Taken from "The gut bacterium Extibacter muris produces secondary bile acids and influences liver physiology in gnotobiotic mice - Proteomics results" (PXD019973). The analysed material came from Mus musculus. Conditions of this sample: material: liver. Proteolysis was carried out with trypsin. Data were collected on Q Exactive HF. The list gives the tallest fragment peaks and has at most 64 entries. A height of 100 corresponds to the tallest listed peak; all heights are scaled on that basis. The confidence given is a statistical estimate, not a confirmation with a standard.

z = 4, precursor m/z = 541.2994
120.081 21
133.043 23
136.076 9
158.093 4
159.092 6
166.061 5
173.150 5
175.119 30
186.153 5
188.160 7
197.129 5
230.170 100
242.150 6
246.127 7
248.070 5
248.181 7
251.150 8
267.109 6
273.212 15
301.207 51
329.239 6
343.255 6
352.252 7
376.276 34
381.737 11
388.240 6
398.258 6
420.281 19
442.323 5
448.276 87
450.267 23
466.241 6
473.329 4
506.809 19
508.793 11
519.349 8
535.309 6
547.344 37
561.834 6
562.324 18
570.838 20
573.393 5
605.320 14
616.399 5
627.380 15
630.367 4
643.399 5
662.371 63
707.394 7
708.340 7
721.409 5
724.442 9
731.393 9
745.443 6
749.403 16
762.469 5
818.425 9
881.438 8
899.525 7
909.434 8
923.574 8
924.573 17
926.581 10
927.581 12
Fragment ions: [(175.119, "y1 +R"), (762.469, "y4 +ETK[+229.1629]"), (381.737, "y4 2+"), (899.525, "y5 +H"), (450.267, "y5 2+"), (506.809, "y6 2+ +L"), (570.838, "y7 2+ +Q"), (627.380, "y8 2+ +L"), (707.394, "y9 2+ +C[+57.0215]"), (301.207, "b1 +[+229.1629]-A"), (448.276, "b2 +F"), (547.344, "b3 +V"), (662.371, "b4 +D"), (749.403, "b5 +S"), (909.434, "b6 +C[+57.0215]"), (158.093, "y1-NH3"), (616.399, "y3-NH3"), (745.443, "y4-NH3"), (561.834, "y7-H2O 2+"), (562.324, "y7-NH3 2+"), (731.393, "b5-H2O"), (273.212, "a1"), (420.281, "a2"), (519.349, "a3"), (721.409, "a5"), (881.438, "a6"), (242.150, "int. LQ"), (248.070, "int. SC[+57.0215]"), (251.150, "int. LH"), (267.109, "int. HE"), (120.081, "F immonium"), (133.043, "C(cam) immonium"), (230.170, "cleaved tag")]
Matches:
- [+229.1629]-AFVDSC[+57.0215]LQLHETK[+229.1629]R, almost certain, 99%
Mods: a TMT 6/10/11-plex tag on the N-terminus, carbamidomethylation on C6 and a TMT 6/10/11-plex tag on K13 | Bonds covered: 11 of 13 | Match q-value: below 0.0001 | Source protein: Long-chain specific acyl-CoA dehydrogenase, mitochondrial (Acadl, P51174) | Protein's organism: Mus musculus